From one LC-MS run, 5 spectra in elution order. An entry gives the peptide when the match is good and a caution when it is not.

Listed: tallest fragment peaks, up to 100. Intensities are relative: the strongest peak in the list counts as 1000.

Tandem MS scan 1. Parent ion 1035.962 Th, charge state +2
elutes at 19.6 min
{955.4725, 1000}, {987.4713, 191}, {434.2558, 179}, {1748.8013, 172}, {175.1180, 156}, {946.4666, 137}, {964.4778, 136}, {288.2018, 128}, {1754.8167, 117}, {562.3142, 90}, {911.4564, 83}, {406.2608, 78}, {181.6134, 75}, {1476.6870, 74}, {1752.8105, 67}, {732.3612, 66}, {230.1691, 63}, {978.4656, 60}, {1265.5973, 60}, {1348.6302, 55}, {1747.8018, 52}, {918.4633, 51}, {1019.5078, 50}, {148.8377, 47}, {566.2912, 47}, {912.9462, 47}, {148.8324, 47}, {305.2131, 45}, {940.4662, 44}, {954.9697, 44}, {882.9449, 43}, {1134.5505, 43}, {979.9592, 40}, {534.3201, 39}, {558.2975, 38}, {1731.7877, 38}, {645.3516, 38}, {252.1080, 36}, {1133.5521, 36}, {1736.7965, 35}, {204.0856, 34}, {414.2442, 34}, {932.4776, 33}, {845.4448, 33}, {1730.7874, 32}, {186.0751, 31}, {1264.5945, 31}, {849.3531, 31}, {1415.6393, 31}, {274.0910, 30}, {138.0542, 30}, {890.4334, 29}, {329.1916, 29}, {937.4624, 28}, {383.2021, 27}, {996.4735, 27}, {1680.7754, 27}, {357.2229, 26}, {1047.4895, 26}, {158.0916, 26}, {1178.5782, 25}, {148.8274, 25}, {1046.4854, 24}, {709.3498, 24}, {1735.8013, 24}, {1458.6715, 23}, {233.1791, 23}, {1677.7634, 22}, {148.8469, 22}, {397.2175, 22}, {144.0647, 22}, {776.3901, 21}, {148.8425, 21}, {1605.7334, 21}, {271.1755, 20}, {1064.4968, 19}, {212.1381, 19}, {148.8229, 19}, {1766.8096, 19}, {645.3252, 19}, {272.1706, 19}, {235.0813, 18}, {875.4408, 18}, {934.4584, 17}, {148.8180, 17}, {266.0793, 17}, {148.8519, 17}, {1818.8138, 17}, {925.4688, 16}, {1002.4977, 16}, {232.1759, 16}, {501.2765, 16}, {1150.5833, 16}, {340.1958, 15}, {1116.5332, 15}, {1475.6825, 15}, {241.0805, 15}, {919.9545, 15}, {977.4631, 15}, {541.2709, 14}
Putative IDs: {"[TMTpro]-EQM[Oxidation]MNSSISSGSGS[Phospho]LR": "very likely, 95%"}
Fragment annotation:
158.0916	y1-NH3
175.1180	y1
271.1755	y2-NH3
288.2018	y2
305.2131	cleaved tag
357.2229	y3-H3PO4
406.2608	a1
414.2442	y4-H3PO4
434.2558	b1
501.2765	y5-H3PO4
534.3201	a2
558.2975	y6-H3PO4
562.3142	b2
645.3252	y7-H3PO4
645.3516	b3-CH4SO
709.3498	b3
732.3612	y8-H3PO4
776.3901	b4-CH4SO
845.4448	y9-H3PO4
890.4334	b5-CH4SO
932.4776	y10-H3PO4
977.4631	b6-CH4SO
1019.5078	y11-H3PO4
1064.4968	b7-CH4SO
1133.5521	y12-H3PO4
1134.5505	y12-H3PO4 13C
1264.5945	y13-H3PO4
1415.6393	b10

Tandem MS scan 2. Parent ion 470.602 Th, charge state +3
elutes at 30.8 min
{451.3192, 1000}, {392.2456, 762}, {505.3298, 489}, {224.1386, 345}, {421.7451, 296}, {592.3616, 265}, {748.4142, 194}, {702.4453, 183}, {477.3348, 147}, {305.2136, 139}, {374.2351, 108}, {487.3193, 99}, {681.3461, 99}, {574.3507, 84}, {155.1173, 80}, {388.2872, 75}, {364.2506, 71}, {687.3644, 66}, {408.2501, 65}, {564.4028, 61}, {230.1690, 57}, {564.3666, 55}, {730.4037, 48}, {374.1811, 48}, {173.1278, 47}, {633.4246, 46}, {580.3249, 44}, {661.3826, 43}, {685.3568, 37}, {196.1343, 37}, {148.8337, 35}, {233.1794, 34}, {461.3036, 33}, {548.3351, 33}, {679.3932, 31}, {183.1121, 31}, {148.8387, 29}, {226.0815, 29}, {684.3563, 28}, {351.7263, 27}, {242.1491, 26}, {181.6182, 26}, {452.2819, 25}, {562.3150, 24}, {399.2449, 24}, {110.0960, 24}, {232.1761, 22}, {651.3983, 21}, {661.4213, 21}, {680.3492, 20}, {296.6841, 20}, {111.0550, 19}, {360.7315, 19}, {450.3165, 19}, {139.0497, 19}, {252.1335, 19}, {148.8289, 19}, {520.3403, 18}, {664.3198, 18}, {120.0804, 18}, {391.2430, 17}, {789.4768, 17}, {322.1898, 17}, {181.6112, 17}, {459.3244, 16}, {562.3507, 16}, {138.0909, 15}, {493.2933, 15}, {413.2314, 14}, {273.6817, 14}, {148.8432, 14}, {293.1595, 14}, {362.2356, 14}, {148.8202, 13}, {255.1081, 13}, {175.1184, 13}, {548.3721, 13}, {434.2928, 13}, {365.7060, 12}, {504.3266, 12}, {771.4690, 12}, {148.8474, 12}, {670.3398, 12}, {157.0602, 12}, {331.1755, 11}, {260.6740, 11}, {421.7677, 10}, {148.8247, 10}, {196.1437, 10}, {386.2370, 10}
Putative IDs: {"[TMTpro]-SISSS[Phospho]LK[TMTpro]": "likely, 80%", "[TMTpro]-SLSSS[Phospho]LK[TMTpro]": "long shot, 15%"}
The sequence fits with Ile and with Leu.
Fragment annotation under the best match:
305.2136	cleaved tag
360.7315	y4-H3PO4++
364.2506	a1
392.2456	b1
434.2928	y1-NH3
451.3192	y1
477.3348	a2
487.3193	b2-H2O
505.3298	b2
564.3666	a3
564.4028	y2
574.3507	b3-H2O
592.3616	b3
633.4246	y3-H3PO4
651.3983	a4
661.3826	b4-H2O
679.3932	b4
748.4142	b5-H3PO4

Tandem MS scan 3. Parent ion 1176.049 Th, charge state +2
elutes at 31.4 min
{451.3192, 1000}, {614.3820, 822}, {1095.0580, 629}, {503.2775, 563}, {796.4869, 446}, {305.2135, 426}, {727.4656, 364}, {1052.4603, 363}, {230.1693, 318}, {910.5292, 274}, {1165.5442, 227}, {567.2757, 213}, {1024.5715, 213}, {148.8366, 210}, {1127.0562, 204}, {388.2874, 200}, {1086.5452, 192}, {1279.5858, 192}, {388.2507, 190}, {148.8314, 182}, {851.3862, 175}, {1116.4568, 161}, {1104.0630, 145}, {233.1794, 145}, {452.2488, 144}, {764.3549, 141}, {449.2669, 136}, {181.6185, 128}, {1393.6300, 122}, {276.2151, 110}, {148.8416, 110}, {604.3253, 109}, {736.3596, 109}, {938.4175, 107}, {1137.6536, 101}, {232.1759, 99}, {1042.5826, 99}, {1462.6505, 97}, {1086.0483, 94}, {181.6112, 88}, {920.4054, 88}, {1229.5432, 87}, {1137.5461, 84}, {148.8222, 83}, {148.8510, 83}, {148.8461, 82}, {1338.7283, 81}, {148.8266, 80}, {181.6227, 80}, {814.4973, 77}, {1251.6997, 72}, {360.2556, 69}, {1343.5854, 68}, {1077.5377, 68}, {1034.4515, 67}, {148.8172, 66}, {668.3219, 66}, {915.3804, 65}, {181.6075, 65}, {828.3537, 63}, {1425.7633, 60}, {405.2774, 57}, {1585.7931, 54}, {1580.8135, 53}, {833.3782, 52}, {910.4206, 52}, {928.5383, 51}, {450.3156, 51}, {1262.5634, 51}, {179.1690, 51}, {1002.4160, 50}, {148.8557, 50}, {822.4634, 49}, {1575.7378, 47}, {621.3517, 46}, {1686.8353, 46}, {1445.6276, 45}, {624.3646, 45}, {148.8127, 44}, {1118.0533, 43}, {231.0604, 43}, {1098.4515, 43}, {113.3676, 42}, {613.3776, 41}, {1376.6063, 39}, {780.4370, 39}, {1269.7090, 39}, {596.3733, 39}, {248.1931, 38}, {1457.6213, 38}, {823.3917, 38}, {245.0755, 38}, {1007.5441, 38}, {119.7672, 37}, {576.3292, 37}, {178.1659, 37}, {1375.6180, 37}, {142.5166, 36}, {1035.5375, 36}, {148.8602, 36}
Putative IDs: {"[TMTpro]-M[Oxidation]DTC[Carbamidomethyl]SSNLNNS[Phospho]IYK[TMTpro]": "near certain, 99%"}
Fragment annotation:
305.2135	cleaved tag
451.3192	y1
452.2488	b1
503.2775	b2-CH4SO
567.2757	b2
596.3733	y2-H2O
604.3253	b3-CH4SO
614.3820	y2
668.3219	b3
727.4656	y3
764.3549	b4-CH4SO
796.4869	y4-H3PO4
828.3537	b4
833.3782	y11-H2O++
851.3862	b5-CH4SO
910.5292	y5-H3PO4
915.3804	b5
938.4175	b6-CH4SO
1002.4160	b6
1024.5715	y6-H3PO4
1052.4603	b7-CH4SO
1098.4515	b7-H2O
1116.4568	b7
1127.0562	precursor-H3PO4++
1137.6536	y7-H3PO4
1165.5442	b8-CH4SO
1229.5432	b8
1251.6997	y8-H3PO4
1279.5858	b9-CH4SO
1338.7283	y9-H3PO4
1343.5854	b9
1393.6300	b10-CH4SO
1425.7633	y10-H3PO4
1457.6213	b10
1585.7931	y11-H3PO4
1686.8353	y12-H3PO4

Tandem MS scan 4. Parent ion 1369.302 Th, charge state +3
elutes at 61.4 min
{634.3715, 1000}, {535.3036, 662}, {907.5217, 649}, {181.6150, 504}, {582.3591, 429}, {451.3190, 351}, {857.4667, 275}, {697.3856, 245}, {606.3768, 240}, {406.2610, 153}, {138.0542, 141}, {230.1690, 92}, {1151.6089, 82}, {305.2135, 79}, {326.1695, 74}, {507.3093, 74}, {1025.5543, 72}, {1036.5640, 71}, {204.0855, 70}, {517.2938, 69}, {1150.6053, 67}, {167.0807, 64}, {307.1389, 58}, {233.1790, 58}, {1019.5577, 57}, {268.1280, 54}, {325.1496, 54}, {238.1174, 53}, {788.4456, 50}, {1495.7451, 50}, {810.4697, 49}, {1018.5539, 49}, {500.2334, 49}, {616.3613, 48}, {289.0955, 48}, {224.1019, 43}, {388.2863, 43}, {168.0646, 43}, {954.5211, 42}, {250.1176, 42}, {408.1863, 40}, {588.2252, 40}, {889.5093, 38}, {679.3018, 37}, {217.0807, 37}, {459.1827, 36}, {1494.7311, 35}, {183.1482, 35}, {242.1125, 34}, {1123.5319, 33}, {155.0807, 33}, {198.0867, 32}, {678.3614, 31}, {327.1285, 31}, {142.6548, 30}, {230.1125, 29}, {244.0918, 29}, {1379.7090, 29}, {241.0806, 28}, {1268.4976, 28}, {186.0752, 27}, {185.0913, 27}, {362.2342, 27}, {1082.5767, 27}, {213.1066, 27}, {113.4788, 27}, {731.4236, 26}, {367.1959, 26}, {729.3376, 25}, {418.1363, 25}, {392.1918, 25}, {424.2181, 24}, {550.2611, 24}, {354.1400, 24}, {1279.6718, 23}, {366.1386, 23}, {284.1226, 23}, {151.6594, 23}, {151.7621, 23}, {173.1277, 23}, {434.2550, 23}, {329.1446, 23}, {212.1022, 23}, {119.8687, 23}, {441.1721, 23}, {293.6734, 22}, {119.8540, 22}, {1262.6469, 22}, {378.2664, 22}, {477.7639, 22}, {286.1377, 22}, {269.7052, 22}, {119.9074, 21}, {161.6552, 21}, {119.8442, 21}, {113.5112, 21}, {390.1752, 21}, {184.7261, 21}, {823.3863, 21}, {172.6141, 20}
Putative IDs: {"[TMTpro]-TEVPGS[Phospho]PAGTEGNC[Carbamidomethyl]QEATGPSTVDTQNEPLDMK[TMTpro]": "near certain, 99%"}
Fragment annotation:
155.0807	internal PG
167.0807	internal PS-H2O
185.0913	internal PS
212.1022	internal TQ-H2O
217.0807	internal DT
224.1019	internal GPS-H2O
230.1125	internal TQ
242.1125	internal GPS
244.0918	internal NE
268.1280	internal PST-H2O
286.1377	internal PST
289.0955	internal C[Carbamidomethyl]Q
305.2135	cleaved tag
326.1695	internal EVP
329.1446	internal QEA
378.2664	a1
406.2610	b1
418.1363	internal C[Carbamidomethyl]QE
451.3190	y1
459.1827	internal DTQN
500.2334	internal PSTVD
507.3093	a2
517.2938	b2-H2O
535.3036	b2
582.3591	y2
606.3768	a3
616.3613	b3-H2O
634.3715	b3
697.3856	y3
731.4236	b4
788.4456	b5
810.4697	y4
857.4667	b6-H3PO4
889.5093	y5-H2O
907.5217	y5
954.5211	b7-H3PO4
1018.5539	y6-H2O
1019.5577	y6-H2O 13C
1025.5543	b8-H3PO4
1036.5640	y6
1082.5767	b9-H3PO4
1123.5319	b8
1150.6053	y7
1151.6089	y7 13C
1379.7090	y9
1494.7311	y10
1495.7451	y10 13C

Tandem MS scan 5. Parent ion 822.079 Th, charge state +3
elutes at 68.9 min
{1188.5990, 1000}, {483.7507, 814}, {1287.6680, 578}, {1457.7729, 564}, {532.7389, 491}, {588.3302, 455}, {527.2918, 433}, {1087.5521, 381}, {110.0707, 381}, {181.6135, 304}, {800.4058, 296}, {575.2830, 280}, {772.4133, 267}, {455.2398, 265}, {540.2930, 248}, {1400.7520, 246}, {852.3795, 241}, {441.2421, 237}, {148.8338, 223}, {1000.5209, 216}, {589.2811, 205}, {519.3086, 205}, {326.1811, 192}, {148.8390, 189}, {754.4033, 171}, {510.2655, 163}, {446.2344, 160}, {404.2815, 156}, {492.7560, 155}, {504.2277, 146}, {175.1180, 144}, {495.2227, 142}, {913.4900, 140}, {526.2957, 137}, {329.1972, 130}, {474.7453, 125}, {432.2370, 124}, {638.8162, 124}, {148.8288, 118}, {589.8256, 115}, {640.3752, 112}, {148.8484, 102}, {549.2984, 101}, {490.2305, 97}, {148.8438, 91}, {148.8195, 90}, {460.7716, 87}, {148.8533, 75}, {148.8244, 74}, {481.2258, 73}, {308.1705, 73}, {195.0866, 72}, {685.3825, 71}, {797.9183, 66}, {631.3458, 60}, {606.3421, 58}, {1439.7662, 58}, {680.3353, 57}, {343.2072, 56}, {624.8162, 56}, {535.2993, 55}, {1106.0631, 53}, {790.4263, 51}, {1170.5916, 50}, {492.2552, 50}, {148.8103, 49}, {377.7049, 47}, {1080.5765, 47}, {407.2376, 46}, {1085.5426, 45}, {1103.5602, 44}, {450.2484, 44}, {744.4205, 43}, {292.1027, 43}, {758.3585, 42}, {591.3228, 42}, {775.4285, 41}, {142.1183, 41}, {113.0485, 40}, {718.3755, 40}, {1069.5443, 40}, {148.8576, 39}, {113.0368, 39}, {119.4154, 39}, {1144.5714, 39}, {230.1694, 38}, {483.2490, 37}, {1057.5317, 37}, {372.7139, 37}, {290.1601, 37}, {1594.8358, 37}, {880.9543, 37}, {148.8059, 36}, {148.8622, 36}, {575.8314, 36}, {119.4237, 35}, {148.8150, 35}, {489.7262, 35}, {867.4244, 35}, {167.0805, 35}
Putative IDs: {"[TMTpro]-VDS[Phospho]PSHGLVTSSLC[Carbamidomethyl]IPSPAR": "very likely, 85%", "[TMTpro]-VDSPS[Phospho]HGLVTSSLC[Carbamidomethyl]IPSPAR": "long shot, 10%"}
These differ only in where the modification sits.
Fragment annotation under the best match:
110.0707	Imm-H
175.1180	y1
195.0866	internal HG
308.1705	internal HGL
326.1811	y3-NH3
343.2072	y3
404.2815	b1
407.2376	internal HGLV
455.2398	b6-H3PO4++
483.7507	b7-H3PO4++
492.2552	y9-NH3++
495.2227	b6-H2O++
504.2277	b6++
510.2655	y5-NH3
519.3086	b2
527.2918	y5
532.7389	b7++
540.2930	b8-H3PO4++
588.3302	b3-H3PO4
589.2811	b8++
589.8256	b9-H3PO4++
591.3228	internal PSHGLV
638.8162	b9++
640.3752	y6
680.3353	b10-H2O++
685.3825	b4-H3PO4
772.4133	b5-H3PO4
797.9183	y15++
800.4058	y7
852.3795	b5-H2O
880.9543	y17-H2O++
913.4900	y8
1000.5209	y9
1069.5443	y10-H2O
1087.5521	y10
1170.5916	y11-H2O
1188.5990	y11
1287.6680	y12
1400.7520	y13
1439.7662	y14-H2O
1457.7729	y14
1594.8358	y15

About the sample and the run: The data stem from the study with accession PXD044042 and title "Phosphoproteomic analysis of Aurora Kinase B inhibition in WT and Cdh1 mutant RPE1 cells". The sample was sourced from Homo sapiens. The sample: strain: RPE1; material: cells; tmt mix: wild type and Cdh1 mutant, barasertib and untreated. Digest: trypsin. MS2 spectra: HCD, acquired on Orbitrap Eclipse.